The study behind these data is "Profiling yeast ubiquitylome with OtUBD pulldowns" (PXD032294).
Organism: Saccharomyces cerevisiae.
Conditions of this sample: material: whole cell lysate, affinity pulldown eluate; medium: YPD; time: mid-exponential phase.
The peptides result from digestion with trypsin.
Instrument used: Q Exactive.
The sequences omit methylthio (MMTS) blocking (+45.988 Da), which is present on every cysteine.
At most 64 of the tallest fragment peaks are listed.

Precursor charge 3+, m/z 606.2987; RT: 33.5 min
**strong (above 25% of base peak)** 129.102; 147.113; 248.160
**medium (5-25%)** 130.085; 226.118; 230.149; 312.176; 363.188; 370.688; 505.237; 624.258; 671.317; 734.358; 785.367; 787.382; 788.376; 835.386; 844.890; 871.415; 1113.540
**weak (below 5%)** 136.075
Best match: KDFNQAK[GG]HEEIDTK
P(correct): 0.85
PTMs: a diglycine remnant of ubiquitin on K7
Measured neutral mass: 1815.874 Da
What each peak is:
mz,ion
248.16,y2
129.10,y1-H2O
147.11,y1
785.37,b12++
871.42,y7
230.15,y2-H2O
130.09,y1-NH3
844.89,y13++
226.12,b2-H2O
734.36,y6
1113.54,y8
671.32,b10++
787.38,y12++
363.19,y3
505.24,b4